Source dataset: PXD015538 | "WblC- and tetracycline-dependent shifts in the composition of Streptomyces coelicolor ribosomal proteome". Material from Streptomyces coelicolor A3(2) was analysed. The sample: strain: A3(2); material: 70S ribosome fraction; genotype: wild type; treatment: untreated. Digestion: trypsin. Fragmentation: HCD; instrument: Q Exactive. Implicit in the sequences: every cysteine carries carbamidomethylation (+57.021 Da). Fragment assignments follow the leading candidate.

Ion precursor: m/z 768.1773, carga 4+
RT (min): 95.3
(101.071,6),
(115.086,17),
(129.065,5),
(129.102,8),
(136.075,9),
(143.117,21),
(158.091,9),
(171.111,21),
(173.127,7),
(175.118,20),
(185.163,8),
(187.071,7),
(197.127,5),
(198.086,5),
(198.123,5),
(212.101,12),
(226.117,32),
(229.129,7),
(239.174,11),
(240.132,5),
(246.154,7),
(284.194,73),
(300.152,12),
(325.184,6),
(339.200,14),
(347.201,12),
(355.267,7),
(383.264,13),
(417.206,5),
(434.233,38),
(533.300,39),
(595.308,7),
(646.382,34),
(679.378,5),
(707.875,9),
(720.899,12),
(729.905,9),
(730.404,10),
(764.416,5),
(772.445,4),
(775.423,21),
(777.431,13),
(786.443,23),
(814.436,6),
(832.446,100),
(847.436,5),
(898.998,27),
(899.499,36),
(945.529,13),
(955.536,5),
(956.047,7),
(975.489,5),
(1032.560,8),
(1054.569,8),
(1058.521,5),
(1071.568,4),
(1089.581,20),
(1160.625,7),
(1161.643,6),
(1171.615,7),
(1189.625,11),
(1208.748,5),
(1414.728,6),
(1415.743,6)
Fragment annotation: [(832.45, "y8"), (284.19, "b3"), (533.30, "y5"), (434.23, "y4"), (899.50, "b17^2+ M+1"), (646.38, "y6"), (226.12, "PQ internal"), (899.00, "b17^2+"), (786.44, "b15^2+"), (171.11, "b2"), (143.12, "a2"), (775.42, "y7"), (175.12, "y1"), (1089.58, "y11"), (339.20, "LPQ internal"), (383.26, "b4"), (777.43, "b15-H2O^2+"), (945.53, "y9"), (720.90, "b14-H2O^2+"), (300.15, "LGE internal"), (212.10, "PN internal"), (347.20, "y3"), (730.40, "b14^2+ M+1"), (729.91, "b14^2+"), (158.09, "y1-NH3"), (1054.57, "b21-NH3^2+"), (1032.56, "y10"), (229.13, "y2-NH3"), (1160.63, "y12"), (246.15, "y2"), (187.07, "DA internal"), (355.27, "a4"), (814.44, "y8-H2O"), (101.07, "imm Q"), (325.18, "PNI internal"), (197.13, "VP internal"), (198.12, "PQ-CO internal"), (129.07, "AG internal"), (955.54, "b18^2+"), (679.38, "b13^2+"), (417.21, "y4-NH3"), (1071.57, "y11-H2O")]
Best candidate: GLIVPNIKDAHAQTLPQLAGSLGELVSTAR (confidence 99%)
Modifications: none | Elemental formula: C135H229N39O42 | Monoisotopic mass: 3068.6982 Da | Error: -5.9 ppm | Explained intensity: 82% | Bond coverage: 19 of 29 | Species: Streptomyces coelicolor | Order not shown by the fragments: G1-L2, P5-Q13, P16-Q17